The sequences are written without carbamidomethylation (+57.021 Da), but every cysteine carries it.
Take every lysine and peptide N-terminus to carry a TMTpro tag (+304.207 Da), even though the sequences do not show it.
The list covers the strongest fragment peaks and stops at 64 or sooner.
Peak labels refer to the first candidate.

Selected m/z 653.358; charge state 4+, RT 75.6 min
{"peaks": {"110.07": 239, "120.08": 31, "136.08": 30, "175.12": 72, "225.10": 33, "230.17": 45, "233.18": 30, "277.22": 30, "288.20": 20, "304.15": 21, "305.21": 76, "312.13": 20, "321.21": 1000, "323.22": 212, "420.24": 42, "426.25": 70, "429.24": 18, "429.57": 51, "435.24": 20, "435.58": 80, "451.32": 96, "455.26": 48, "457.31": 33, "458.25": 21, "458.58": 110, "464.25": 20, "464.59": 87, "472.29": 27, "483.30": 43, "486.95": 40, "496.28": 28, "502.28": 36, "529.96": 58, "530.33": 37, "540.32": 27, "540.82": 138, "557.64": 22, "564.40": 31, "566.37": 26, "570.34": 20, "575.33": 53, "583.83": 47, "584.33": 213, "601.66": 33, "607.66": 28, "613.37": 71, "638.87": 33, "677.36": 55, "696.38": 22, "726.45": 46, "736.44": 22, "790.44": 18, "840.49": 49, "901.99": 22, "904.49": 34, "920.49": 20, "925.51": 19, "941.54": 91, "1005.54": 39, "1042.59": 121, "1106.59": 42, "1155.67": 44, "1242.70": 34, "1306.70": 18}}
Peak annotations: 175.12 [y1], 288.20 [y2], 530.33 [y4], 677.36 [y5], 904.49 [y7], 1005.54 [y8], 1106.59 [y9], 1306.70 [y11], 483.30 [b3 2+], 540.82 [b4 2+], 584.33 [b5 2+], 435.58 [b6 3+], 696.38 [b7 2+], 464.59 [b7 3+], 502.28 [b8 3+], 607.66 [b11 3+], 613.37 [y5-CH4SO], 726.45 [y6-CH4SO], 840.49 [y7-CH4SO], 941.54 [y8-CH4SO], 1042.59 [y9-CH4SO], 1155.67 [y10-CH4SO], 1242.70 [y11-CH4SO], 575.33 [b5-H2O 2+], 901.99 [b11-H2O 2+], 312.13 [internal SHS], 110.07 [imm H], 305.21 [intact tag]
Likeliest peptide: NNKDSHSLTTNIM[+15.9949]EILR
Conf.: 0.99
Chemical formula: C98[13C]14H190N28[15N]4O36S | Calculated monoisotopic mass: 2609.4092 Da | Share of listed intensity explained: 43% | Cleavages seen: 13 of 16 | Observed mass: 2609.403 Da | Order not fixed by the main ion series: N1-K3, E14-I15

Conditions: Taxonomy: Homo sapiens. Digestion: trypsin. These are HCD spectra acquired on Orbitrap Exploris 480.